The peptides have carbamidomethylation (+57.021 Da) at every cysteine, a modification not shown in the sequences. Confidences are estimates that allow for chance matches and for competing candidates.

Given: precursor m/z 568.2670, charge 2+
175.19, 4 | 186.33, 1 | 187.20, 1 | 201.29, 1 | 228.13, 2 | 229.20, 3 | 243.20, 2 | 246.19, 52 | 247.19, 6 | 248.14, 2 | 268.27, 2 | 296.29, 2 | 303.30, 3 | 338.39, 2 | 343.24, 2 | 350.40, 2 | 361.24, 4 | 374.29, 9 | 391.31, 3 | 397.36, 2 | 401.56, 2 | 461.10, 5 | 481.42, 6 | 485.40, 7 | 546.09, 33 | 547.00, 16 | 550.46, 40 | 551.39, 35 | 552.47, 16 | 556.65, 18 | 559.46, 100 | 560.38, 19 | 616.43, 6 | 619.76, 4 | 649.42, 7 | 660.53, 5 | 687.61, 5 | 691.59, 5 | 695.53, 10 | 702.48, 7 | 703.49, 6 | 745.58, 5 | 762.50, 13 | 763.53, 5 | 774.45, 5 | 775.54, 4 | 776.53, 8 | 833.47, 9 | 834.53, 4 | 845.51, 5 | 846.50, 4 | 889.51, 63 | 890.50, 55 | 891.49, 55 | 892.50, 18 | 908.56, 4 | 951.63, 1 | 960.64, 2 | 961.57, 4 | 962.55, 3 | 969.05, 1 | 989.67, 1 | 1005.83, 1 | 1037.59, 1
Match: ASSGASVDSARQ
Est. probability: 0.40
Interpreted peaks:
| m/z | ion |
|---|---|
| 228.13 | b3-H2O |
| 229.20 | b3-NH3 |
| 246.19 | b3 |
| 374.29 | b5 or y3 |
| 559.46 | p-H2O 2+ |
| 762.50 | y7 |
| 763.53 | y7 13C |
| 833.47 | y8 or b10 |
| 890.50 | y9 |
| 961.57 | a11 |

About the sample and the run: Sample from Arabidopsis thaliana. Cleaved with trypsin. Instrument | LTQ Orbitrap Velos. MS2 resolution: low (0.5 m/z tolerance).